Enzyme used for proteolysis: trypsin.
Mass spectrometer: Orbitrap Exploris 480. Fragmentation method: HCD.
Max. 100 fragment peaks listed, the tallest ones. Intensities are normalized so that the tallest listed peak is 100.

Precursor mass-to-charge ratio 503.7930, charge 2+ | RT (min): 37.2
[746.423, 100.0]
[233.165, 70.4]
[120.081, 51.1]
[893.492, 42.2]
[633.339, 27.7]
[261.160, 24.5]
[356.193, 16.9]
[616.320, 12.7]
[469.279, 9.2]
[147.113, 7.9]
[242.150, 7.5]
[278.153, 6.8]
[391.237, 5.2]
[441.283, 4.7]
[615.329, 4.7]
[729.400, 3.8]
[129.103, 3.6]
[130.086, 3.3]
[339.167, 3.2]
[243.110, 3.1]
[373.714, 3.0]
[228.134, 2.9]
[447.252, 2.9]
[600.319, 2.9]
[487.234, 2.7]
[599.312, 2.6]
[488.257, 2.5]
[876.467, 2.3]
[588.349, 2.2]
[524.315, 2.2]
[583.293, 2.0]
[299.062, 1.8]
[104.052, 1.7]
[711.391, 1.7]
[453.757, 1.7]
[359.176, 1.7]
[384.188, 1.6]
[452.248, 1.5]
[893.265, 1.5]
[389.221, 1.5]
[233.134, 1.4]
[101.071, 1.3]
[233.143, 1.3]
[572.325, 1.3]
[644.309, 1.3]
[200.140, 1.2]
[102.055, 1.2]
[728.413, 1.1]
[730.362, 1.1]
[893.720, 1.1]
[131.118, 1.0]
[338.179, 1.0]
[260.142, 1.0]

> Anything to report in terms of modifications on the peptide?
No, none to report.

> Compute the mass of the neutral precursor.
The expression (m/z − 1.00728) × 2 evaluates to 1005.571 Da.

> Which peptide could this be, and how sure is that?
1. LFLQNLMK (secure, 99%)

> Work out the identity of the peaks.
* 746.42 = y6
* 233.17 = a2
* 120.08 = F immonium
* 893.49 = y7
* 633.34 = y5
* 261.16 = b2
* 356.19 = internal LQN
* 469.28 = internal LQNL
* 147.11 = y1
* 242.15 = internal LQ
* 278.15 = y2
* 391.24 = y3
* 729.40 = y6-NH3
* 129.10 = y1-H2O
* 130.09 = y1-NH3
* 243.11 = internal QN
* 373.71 = y6 2+
* 228.13 = internal NL
* 447.25 = y7 2+
* 487.23 = internal QNLM
* 599.31 = b5-NH3
* 488.26 = y4-NH3
* 876.47 = y7-NH3
* 104.05 = M immonium
* 359.18 = internal NLM
* 389.22 = internal FLQ
* 101.07 = Q immonium
* 200.14 = internal NL-CO
* 260.14 = y2-H2O

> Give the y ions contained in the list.
y1, y2, y3, y5, y6 and y7.

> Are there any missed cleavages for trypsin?
No missed sites.